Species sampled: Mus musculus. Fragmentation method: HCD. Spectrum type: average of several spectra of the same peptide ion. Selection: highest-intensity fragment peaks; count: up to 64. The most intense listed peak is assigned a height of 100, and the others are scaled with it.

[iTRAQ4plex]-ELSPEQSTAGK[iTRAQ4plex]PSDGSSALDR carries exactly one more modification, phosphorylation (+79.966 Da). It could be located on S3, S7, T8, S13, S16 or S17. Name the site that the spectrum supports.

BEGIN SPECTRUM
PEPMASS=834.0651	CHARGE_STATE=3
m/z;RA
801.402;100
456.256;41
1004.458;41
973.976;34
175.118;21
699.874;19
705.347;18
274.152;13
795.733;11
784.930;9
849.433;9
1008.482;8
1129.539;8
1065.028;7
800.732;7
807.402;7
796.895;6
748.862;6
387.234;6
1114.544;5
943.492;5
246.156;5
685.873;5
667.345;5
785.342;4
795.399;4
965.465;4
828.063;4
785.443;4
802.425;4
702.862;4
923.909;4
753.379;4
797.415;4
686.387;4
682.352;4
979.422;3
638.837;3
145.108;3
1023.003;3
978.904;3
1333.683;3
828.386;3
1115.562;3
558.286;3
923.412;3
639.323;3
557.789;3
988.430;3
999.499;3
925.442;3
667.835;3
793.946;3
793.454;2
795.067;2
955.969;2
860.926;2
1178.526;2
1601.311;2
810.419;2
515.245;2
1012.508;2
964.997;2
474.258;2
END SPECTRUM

The signal assigned to y15^2+ at 796.895, y17^2+ at 925.442 and y18^2+ at 973.976 is compatible with S3 and not with S7. Looking at y14^2+ at 753.379, y15^2+ at 796.895 and y18^2+ at 973.976, the match is with S3, not with T8. Judged by y15^2+ at 796.895, y18^2+ at 973.976 and y10 at 1004.458, the fit is to S3 and not to S13. The modification resides on S3; written in full, [iTRAQ4plex]-ELS[Phospho]PEQSTAGK[iTRAQ4plex]PSDGSSALDR.

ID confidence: 99%
Marked peaks: 175.118 = y1 +R; 474.258 = y4 +ALD; 705.347 = y7 +GSS; 1004.458 = y10 +PSD; 638.837 = y11^2+ +K[iTRAQ4plex]; 1333.683 = y12 +G; 667.345 = y12^2+; 702.862 = y13^2+ +A; 753.379 = y14^2+ +T; 796.895 = y15^2+ +S; 860.926 = y16^2+ +Q; 925.442 = y17^2+ +E; 973.976 = y18^2+ +P; 274.152 = b1 +[iTRAQ4plex]-E; 387.234 = b2 +L; 748.862 = b11^2+; 965.465 = y18-17^2+; 1008.482 = y19-98^2+; 1065.028 = y20-98^2+; 456.256 = b3-98; 682.352 = b5-98; 810.419 = b6-98; 699.874 = b11-98^2+; 849.433 = b14-98^2+; 1114.544 = b20-98^2+; 246.156 = a1; 801.402 = precursor-98^3+; 828.063 = precursor-18^3+; 828.386 = precursor-17^3+; 145.108 = intact tag